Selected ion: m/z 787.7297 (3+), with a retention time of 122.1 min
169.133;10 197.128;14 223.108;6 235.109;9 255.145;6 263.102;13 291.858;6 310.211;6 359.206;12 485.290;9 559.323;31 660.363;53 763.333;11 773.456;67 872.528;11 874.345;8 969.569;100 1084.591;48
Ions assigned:
169.133 → PV-CO internal
197.128 → PV internal
235.109 → FS internal
255.145 → y2-NH3
310.211 → PVI internal
359.206 → y3
485.290 → y9²⁺
559.323 → y5
660.363 → y6
763.333 → b7-H2O
773.456 → y7
872.528 → y8
969.569 → y9
1084.591 → y10
ID: ETTQYSAFSYVDPVITSISPR
Confidence: 0.90
Calculated mass: 2360.1536 Da
Error: +5.8 ppm
Matched intensity: 92%
Bonds covered: 7 of 20
From protein: Hepatocyte growth factor receptor (Met, P16056)
Organism: Mus musculus

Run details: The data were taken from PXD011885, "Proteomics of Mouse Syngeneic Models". Taxonomy: Mus musculus. Conditions of this sample: strain: 4T1; tumor type: breast cancer; extract: membrane-enriched fraction. Proteins were proteolysed with trypsin. Acquisition details: instrument Q Exactive, fragmentation HCD.